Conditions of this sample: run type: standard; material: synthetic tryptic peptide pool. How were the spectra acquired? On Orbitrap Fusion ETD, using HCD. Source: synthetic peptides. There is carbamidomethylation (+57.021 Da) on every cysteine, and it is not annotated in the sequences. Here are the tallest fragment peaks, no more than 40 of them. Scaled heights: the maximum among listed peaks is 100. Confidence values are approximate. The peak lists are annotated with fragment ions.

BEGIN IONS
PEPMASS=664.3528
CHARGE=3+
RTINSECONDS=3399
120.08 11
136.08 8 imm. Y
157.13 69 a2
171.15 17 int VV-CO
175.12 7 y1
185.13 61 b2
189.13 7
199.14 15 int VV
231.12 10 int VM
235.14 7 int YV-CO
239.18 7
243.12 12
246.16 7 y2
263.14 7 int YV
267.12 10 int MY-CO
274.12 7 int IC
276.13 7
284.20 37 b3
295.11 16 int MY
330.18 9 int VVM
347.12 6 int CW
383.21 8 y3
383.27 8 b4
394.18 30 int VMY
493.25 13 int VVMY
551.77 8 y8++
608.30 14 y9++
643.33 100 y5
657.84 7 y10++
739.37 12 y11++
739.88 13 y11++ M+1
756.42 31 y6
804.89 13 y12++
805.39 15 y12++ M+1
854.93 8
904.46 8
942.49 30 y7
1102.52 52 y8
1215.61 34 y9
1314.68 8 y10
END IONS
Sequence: AIVVMYVICWLPYHAR - high, 99%
Chemical formula: C95H143N23O20S2
Theoretical neutral mass: 1990.0321 Da
Share of listed intensity explained: 92%
Cleavages seen: 13 of 15
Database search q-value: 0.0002
Order not fixed by the main ion series: A1-I2, P12-Y13